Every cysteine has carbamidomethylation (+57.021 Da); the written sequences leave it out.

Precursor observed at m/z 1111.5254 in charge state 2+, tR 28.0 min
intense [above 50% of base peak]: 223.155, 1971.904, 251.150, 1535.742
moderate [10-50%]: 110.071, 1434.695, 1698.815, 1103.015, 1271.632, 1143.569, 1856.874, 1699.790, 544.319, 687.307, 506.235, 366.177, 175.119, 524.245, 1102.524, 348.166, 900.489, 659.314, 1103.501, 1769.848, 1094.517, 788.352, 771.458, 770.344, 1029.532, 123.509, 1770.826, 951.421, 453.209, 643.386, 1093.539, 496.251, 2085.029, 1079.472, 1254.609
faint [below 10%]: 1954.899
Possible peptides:
* HIDSAYTYQNEEQVGQAIR (confidence 99%)
PTMs: none
Molecular formula: C95H144N28O34
Explained intensity: 88%
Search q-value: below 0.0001
Organism: Bos taurus
Residues the ladder does not order: H1-I2, E12-Q13, G15-I18
Annotation: 175.119 y1; 544.319 y5; 643.386 y6; 900.489 y8; 1029.532 y9; 1143.569 y10; 1271.632 y11; 1434.695 y12; 1535.742 y13; 1698.815 y14; 1769.848 y15; 1856.874 y16; 1971.904 y17; 251.150 b2; 366.177 b3; 453.209 b4; 524.245 b5; 687.307 b6; 788.352 b7; 951.421 b8; 1079.472 b9; 1254.609 y11-17; 348.166 b3-18; 506.235 b5-18; 770.344 b7-18; 223.155 a2; 496.251 a5; 659.314 a6; 1102.524 parent-18^2; 1103.015 parent-17^2; 110.071 H immonium

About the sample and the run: Source organism: Bos taurus. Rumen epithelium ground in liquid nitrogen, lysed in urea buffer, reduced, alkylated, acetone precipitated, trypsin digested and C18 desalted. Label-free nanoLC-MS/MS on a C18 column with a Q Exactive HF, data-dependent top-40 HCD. Conditions of this sample: strain: Holstein; material: rumen epithelium. Cleavage enzyme: trypsin. MS2 spectra: HCD, acquired on Q Exactive HF.